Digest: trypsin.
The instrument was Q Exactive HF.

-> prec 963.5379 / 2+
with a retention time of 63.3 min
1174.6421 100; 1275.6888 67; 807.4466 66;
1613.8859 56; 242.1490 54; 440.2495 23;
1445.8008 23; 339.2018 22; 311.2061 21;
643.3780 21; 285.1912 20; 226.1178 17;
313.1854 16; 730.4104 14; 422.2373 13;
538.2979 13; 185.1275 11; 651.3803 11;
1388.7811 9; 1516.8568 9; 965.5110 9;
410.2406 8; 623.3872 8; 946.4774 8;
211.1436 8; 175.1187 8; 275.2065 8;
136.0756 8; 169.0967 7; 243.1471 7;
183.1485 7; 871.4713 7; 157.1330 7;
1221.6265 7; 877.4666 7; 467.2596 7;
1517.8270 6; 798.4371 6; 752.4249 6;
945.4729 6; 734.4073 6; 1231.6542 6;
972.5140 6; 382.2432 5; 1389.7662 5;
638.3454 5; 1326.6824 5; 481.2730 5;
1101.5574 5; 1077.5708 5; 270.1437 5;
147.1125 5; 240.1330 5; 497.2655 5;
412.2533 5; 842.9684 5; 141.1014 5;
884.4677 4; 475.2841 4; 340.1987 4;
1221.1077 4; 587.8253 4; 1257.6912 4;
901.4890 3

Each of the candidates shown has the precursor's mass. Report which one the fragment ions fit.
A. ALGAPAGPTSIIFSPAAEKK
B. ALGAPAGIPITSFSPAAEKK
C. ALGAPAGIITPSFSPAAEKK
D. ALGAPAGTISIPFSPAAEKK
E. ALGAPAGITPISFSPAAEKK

Answer: E (ALGAPAGITPISFSPAAEKK).

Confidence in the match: 0.99
Fragment matches: int. AP-CO (141.1014) | y1 (147.1125) | a2 (157.1330) | int. AP (169.0967) | int. PI-CO (183.1485) | b2 (185.1275) | int. PI (211.1436) | int. GAP (226.1178) | int. APA (240.1330) | b3 (242.1490) | y2 (275.2065) | a4 (285.1912) | b4 (313.1854) | int. LGAP (339.2018) | a5 (382.2432) | b5 (410.2406) | int. PAGIT (440.2495) | y4 (475.2841) | b6 (481.2730) | b7 (538.2979) | y11^2 (587.8253) | a8 (623.3872) | y12^2 (638.3454) | y6 (643.3780) | b8 (651.3803) | y7 (730.4104) | b9-H2O (734.4073) | b9 (752.4249) | y16-H2O^2 (798.4371) | y16^2 (807.4466) | y17^2 (842.9684) | y18^2 (871.4713) | y8 (877.4666) | y11 (1174.6421) | y12-H2O (1257.6912) | y12 (1275.6888) | y13 (1388.7811) | y14 (1445.8008) | y15 (1516.8568) | y16 (1613.8859)